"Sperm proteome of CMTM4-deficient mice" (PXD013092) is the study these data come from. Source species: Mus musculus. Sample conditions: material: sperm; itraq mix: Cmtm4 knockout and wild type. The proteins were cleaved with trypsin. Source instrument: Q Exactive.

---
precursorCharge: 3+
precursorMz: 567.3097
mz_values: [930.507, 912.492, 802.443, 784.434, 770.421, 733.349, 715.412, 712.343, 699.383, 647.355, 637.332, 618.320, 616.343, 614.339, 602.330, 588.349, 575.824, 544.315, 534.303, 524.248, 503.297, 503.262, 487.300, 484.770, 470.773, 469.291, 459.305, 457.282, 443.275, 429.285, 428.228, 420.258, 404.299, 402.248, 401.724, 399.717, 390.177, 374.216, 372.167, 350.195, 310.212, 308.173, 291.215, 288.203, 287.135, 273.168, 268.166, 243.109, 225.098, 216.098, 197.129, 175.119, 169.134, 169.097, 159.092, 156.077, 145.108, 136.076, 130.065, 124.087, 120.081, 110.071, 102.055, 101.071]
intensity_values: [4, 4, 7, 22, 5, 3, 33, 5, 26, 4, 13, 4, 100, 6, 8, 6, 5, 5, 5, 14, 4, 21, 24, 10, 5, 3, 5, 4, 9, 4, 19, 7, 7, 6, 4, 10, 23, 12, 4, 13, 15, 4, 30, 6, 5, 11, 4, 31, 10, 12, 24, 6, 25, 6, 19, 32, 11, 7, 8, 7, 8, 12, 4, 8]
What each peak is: Q immonium 101.071, E immonium 102.055, H immonium 110.071, F immonium 120.081, cleaved tag 145.108, y1 156.077, internal AP 169.097, internal PV-CO 169.134, internal PV 197.129, internal SQ 216.098, y2-H2O 225.098, y2 243.109, internal APV 268.166, b1 273.168, internal SQA 287.135, internal PVI 310.212, y6++ 350.195, y3-H2O 372.167, b2 374.216, y3 390.177, internal PVIF 457.282, a3 459.305, b3-H2O 469.291, b3 487.300, y4 503.262, internal PVIFS 544.315, a4 588.349, y5 602.330, b4 616.343, y6 699.383, b5 715.412, y7 770.421, b6-H2O 784.434, b6 802.443, b7-H2O 912.492, b7 930.507
Peptide candidates:
1. (+144.10)-QTLEVSQAPVIFSH (almost certain)
Molecular formula: C74[13C]3H122N19[15N]O23
Monoisotopic mass: 1698.9063 Da
Matched intensity: 70%
Cleavages seen: 13 of 13
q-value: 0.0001
Protein match: Dipeptidase 3 (Dpep3, Q9DA79)
Location: 274-287
Measured neutral mass: 1698.907 Da
Cleavage: one end was not made by the enzyme